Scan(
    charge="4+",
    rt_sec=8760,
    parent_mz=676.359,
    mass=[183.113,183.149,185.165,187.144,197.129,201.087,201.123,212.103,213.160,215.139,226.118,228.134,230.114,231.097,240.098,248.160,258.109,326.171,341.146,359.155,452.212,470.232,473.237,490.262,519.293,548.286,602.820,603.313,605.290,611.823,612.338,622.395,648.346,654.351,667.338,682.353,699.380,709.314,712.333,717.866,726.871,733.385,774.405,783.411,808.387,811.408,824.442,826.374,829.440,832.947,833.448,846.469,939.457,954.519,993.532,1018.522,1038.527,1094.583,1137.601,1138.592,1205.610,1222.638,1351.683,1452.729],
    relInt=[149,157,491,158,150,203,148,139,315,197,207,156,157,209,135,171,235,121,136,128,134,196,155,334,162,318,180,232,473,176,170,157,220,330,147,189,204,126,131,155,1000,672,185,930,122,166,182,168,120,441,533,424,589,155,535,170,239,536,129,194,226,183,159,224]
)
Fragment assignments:
mz,ion
248.160,y2 +TK
490.262,y4 +QN
605.290,y5 +D
733.385,y6 +K
846.469,y7 +I
993.532,y8 +F
1094.583,y9 +T
1222.638,y10 +Q
611.823,y10++
1351.683,y11 +E
1452.729,y12 +T
726.871,y12++
783.411,y13++ +L
832.947,y14++ +V
228.134,b2 +LN
519.293,b4 +KY
682.353,b5 +Y
939.457,b7 +QE
470.232,b7++
1038.527,b8 +V
1137.601,b9 +V
473.237,y4-NH3
829.440,y7-NH3
1205.610,y10-NH3
602.820,y10-H2O++
603.313,y10-NH3++
667.338,y11-H2O++
717.866,y12-H2O++
774.405,y13-H2O++
824.442,y14-NH3++
185.165,int(VL-CO)
187.144,int(LT-CO)
197.129,int(LT-H2O)
212.103,int(QT-H2O)
213.160,int(VL)
215.139,int(LT)
230.114,int(QT)
231.097,int(TE)
240.098,int(QE-H2O)
258.109,int(QE)
341.146,int(TEQ-H2O)
359.155,int(TEQ)
833.448,y14++ M+1
Possible sequences:
1. LNKYYQEVVLTEQTFIKDQNTK: 0.99
Modifications: none; Chemical formula: C122H192N30O39; Calculated monoisotopic mass: 2701.3963 Da; Share of listed intensity explained: 77%; Bond coverage: 16 of 21; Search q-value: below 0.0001; Observed mass: 2701.407 Da

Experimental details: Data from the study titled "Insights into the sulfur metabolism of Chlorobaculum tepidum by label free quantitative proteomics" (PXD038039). The sample was obtained from Chlorobaculum tepidum TLS. The protein sample was treated with trypsin for digestion. Fragmentation technique: HCD.